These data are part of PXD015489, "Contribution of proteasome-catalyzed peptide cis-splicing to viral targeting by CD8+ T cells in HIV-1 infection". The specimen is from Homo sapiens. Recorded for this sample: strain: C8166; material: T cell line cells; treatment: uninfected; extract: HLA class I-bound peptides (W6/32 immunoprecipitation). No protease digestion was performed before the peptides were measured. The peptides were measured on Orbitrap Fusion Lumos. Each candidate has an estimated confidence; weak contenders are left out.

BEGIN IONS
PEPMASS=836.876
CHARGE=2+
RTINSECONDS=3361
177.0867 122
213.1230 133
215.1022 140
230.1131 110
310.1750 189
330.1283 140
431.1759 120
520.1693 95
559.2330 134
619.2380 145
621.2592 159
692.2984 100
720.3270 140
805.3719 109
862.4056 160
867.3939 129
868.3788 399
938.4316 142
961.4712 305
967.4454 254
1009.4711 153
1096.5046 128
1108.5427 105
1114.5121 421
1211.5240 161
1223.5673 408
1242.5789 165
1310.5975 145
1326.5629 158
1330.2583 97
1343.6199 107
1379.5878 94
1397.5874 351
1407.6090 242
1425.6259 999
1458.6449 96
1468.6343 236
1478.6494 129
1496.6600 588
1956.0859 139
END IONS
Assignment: VDDTQFVRFDSDAAS (confidence 0.99)
Mods: none; Theoretical neutral mass: 1671.7376 Da; Share of listed intensity explained: 66%; Cleavages seen: 12 of 14; Observed mass: 1671.737 Da; Order taken from the database: V1-D2, A14-S15
Marked peaks: 1425.6259 -> b12, 1496.6600 -> b13, 1114.5121 -> y10, 1223.5673 -> b10, 868.3788 -> y8, 961.4712 -> b8, 967.4454 -> y9, 1407.6090 -> b12-H2O, 1242.5789 -> y11, 1310.5975 -> b11, 330.1283 -> b3, 215.1022 -> b2, 559.2330 -> b5, 1478.6494 -> b13-H2O, 1096.5046 -> y10-H2O, 177.0867 -> y2, 431.1759 -> b4, 230.1131 -> y3-H2O, 805.3719 -> b7, 1343.6199 -> y12, 1108.5427 -> b9, 1458.6449 -> y13